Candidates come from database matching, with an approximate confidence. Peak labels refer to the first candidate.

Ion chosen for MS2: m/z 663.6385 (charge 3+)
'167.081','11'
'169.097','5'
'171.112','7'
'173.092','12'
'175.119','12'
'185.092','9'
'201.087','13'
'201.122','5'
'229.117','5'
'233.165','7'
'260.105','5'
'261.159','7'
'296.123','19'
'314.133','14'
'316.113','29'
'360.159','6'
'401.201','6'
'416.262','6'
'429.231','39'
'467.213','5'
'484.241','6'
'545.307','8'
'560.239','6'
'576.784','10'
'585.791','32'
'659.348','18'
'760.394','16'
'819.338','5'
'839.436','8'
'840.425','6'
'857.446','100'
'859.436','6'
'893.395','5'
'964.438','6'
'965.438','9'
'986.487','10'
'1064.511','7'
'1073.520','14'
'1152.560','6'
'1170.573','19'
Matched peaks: 175.119 y1 | 416.262 y3 | 545.307 y4 | 659.348 y5 | 760.394 y6 | 857.446 y7 | 429.231 y7++ | 986.487 y8 | 1073.520 y9 | 1170.573 y10 | 585.791 y10++ | 201.087 b2 | 316.113 b3 | 560.239 b5 | 819.338 b8 | 839.436 y7-H2O | 840.425 y7-NH3 | 1152.560 y10-H2O | 576.784 y10-H2O++ | 173.092 a2 | 167.081 internal PS-H2O | 169.097 internal AP | 185.092 internal PS | 201.122 internal DL-CO | 229.117 internal DL | 260.105 internal MGA | 296.123 internal PSE-H2O | 314.133 internal PSE | 360.159 internal DLM
Putative peptide: AEDLMMGAPSEPTNEQLR (confidence 0.99)
Modifications: none
Elemental formula: C81H133N23O31S2
Mass error: -2.1 ppm
Intensity explained: 86%
From protein: Aspartate--tRNA(Asp/Asn) ligase (aspS, A1B431)
Protein positions: 564-581
Species: Paracoccus denitrificans
Neutral mass: 1987.894 Da

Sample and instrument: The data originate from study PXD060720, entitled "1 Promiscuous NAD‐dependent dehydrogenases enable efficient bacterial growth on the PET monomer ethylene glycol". Source species: Paracoccus denitrificans SD1. The sample: material: cells. Peptides were generated by digestion with trypsin. MS instrument: Orbitrap Exploris 480 | fragmentation: HCD.